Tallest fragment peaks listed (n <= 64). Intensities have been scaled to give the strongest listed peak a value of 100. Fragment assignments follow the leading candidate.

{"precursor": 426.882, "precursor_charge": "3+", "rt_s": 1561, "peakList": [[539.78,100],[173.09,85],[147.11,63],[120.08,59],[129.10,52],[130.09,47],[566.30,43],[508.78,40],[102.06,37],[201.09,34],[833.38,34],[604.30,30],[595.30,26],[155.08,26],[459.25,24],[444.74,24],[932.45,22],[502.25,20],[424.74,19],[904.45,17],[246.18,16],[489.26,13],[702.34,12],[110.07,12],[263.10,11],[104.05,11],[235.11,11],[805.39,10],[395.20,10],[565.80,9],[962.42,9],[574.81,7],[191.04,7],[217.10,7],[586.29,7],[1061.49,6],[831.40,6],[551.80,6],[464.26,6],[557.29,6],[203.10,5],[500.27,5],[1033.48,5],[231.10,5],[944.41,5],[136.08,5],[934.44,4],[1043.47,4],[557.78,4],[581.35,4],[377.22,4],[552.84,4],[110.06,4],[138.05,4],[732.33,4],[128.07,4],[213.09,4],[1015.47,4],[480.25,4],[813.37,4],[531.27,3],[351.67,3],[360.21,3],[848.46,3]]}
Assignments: y1 147.11, y2 246.18, y3 377.22, y4 464.26, y6 2+ 360.21, y7 848.46, y7 2+ 424.74, y8 2+ 489.26, y9 2+ 539.78, y10 2+ 604.30, b2 201.09, y1-H2O 129.10, y1-NH3 130.09, y8-H2O 2+ 480.25, y10-H2O 2+ 595.30, a2 173.09, internal-ET-CO 203.10, internal-ET-H2O 213.09, internal-ET 231.10, E immonium 102.06, M immonium 104.05
Best match: AETEERVSMVK
Match probability: 99%
Mods: none
Formula: C52H91N15O20S
Calculated monoisotopic mass: 1277.6286 Da
Intensity explained: 52%
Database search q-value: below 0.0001
Source protein: Protein FAM171B (FAM171B, Q6P995)
Protein positions: 445-455
Taxon: Homo sapiens
Measured neutral mass: 1277.624 Da

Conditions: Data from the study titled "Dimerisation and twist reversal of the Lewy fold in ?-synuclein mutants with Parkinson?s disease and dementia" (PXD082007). The sample was taken from Homo sapiens. Experimental condition: material: brain; extract: sarkosyl-insoluble fraction; clinical group: Parkinson's disease; method: label-free LC-MS/MS, Q Exactive Plus. The protein sample was treated with trypsin for digestion. Fragment ions were generated by HCD.